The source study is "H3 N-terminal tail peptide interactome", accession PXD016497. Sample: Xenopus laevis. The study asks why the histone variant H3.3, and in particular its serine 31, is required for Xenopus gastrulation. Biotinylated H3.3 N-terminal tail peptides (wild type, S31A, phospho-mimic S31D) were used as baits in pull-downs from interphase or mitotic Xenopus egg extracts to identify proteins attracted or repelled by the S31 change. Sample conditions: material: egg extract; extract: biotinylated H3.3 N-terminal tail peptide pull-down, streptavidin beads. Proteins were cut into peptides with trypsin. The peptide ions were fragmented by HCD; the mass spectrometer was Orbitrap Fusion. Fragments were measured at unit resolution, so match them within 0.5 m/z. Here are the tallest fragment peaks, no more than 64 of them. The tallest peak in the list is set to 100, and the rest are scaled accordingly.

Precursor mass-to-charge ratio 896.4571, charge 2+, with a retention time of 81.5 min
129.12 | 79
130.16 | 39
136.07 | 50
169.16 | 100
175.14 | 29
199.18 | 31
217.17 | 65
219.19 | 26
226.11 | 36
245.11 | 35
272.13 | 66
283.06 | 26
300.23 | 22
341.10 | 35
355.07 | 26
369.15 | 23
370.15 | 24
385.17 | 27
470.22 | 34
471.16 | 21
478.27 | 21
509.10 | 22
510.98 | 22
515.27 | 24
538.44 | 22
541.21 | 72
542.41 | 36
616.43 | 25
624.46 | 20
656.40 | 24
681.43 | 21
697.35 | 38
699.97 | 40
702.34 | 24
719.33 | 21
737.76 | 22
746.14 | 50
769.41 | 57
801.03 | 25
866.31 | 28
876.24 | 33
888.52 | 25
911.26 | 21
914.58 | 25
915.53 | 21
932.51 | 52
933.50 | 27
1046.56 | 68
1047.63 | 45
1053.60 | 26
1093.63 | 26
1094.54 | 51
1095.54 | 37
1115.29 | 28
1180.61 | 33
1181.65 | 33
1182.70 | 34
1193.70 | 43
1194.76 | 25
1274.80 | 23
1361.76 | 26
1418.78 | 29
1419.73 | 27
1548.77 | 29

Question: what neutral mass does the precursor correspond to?
Neutral mass = 2 × (m/z − 1.00728) = 1790.900 Da.

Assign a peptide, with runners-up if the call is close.
IMEGPAFNYLDAPVVR
Estimated confidence: 99%

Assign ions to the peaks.
175.14	y1
470.22	y4
541.21	y5
656.40	y6
769.41	y7
932.51	y8
1046.56	y9
1193.70	y10
1361.76	y12
681.43	y12 2+
1418.78	y13
245.11	b2
217.17	a2
136.07	imm(Y)
933.50	y8 isotope
1047.63	y9 isotope
1194.76	y10 isotope
1419.73	y13 isotope

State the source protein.
Pyruvate dehydrogenase E1 component subunit beta (pdhb.S, Q6GR17), residues 309 to 324; it is shared, with other genes numbering 3.

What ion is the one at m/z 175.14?
For m/z 175.14, the assignment is y1: the last residue (R), charge 1+.

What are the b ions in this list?
b2.